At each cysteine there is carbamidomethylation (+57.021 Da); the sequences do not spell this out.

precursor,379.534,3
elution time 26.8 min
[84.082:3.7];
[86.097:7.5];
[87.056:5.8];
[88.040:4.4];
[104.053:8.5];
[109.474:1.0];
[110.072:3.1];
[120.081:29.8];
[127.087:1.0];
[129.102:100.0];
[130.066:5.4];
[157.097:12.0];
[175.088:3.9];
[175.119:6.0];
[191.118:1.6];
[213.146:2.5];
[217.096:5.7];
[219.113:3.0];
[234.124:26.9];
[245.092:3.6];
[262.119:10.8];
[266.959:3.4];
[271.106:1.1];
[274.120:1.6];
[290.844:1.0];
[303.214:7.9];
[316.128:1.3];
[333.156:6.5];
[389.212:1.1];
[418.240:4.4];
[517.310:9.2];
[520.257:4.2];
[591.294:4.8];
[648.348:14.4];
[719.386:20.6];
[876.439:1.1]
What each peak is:
- y2, 303.21
- y3, 418.24
- y4, 517.31
- y5, 648.35
- y6, 719.39
- b2, 157.10
- a2, 129.10
- int FA-CO, 191.12
- int FA, 219.11
- int NF-CO, 234.12
- int NF, 262.12
- int NFA, 333.16
- Imm-K-NH3, 84.08
- Imm-N, 87.06
- Imm-D, 88.04
- Imm-M, 104.05
- Imm-F, 120.08
Sequence: GVNFAMVDRK (prob. 99%)
Modifications: none
Chemical formula: C49H81N15O14S
Theoretical neutral mass: 1135.5808 Da
Intensity explained: 82%
Bonds covered: 6 of 9
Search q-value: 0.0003

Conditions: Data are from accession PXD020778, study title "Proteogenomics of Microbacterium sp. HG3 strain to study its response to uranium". The sample was obtained from Microbacterium sp. Sample conditions: strain: HG3. Peptides were generated by digestion with trypsin. Instrument used: Q Exactive HF.